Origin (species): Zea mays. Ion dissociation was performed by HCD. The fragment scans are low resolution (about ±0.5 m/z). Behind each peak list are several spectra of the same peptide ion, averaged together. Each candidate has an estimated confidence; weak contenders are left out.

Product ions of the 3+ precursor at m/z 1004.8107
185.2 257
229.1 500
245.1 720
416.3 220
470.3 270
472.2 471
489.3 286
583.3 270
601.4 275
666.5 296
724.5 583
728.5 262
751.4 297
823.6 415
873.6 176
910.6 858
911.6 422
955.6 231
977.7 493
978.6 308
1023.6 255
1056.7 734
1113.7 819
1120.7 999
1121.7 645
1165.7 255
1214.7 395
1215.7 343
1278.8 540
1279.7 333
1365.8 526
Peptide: (ac)-ADENQAGKKEEEEFSTGPLSVLMM(ox)SVK, probability 50% or (ac)-ADENQAGKKEEEEFSTGPLSVLM(ox)MSVK, probability 40%
The peaks do not settle the modification site.
What each peak is, taking the likeliest candidate:
mz,ion
1120.7,y10
910.6,y8
1113.7,b10
1121.7,y10 M+1
724.5,y6
1278.8,y12
1365.8,y13
229.1,b2
472.2,b4
911.6,y8 M+1
823.6,y7
1279.7,y12 M+1
583.3,b5-NH3
728.5,b7
1023.6,y9